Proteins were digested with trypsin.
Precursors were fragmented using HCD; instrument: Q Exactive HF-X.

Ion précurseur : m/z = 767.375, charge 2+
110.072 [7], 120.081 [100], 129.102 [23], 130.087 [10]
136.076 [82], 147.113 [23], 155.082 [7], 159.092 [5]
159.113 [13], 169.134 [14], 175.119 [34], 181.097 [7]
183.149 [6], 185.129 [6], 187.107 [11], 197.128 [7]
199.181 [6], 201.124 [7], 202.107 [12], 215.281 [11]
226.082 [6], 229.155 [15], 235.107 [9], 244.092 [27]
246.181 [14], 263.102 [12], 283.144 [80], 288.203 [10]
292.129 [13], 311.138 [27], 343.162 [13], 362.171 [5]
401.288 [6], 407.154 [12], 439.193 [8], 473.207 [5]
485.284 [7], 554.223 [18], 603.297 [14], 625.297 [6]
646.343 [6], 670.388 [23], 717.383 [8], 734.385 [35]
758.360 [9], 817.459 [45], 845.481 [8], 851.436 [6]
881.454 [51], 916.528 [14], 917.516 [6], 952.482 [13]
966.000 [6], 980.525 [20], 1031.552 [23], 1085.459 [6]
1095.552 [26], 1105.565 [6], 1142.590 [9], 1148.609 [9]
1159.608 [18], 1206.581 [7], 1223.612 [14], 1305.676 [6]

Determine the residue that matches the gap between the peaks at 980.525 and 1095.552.
The residue mass of aspartate (D) is 115.027, which matches the gap of 115.027.

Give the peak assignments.
F immonium at 120.081, Y immonium at 136.076, y1+ at 175.119, int QD at 244.092, a2+ at 283.144, y2+ at 288.203, int YQ at 292.129, b2+ at 311.138, int QDV at 343.162, int DVF at 362.171, y3+ at 401.288, int YQD at 407.154, b4+ at 554.223, y10-H2O++ at 603.297, y6-CH4SO+ at 670.388, y6+ at 734.385, y7-CH4SO+ at 817.459, y7+ at 881.454, y8-CH4SO+ at 916.528, y8+ at 980.525, y9-CH4SO+ at 1031.552, y9+ at 1095.552, y10-CH4SO+ at 1159.608, y10-NH3+ at 1206.581, y10+ at 1223.612

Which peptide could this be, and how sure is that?
FYQDVFGM[Oxidation]ELLR (confidence 99%)

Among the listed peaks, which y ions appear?
y1, y2, y3, y6, y7, y8, y9 and y10.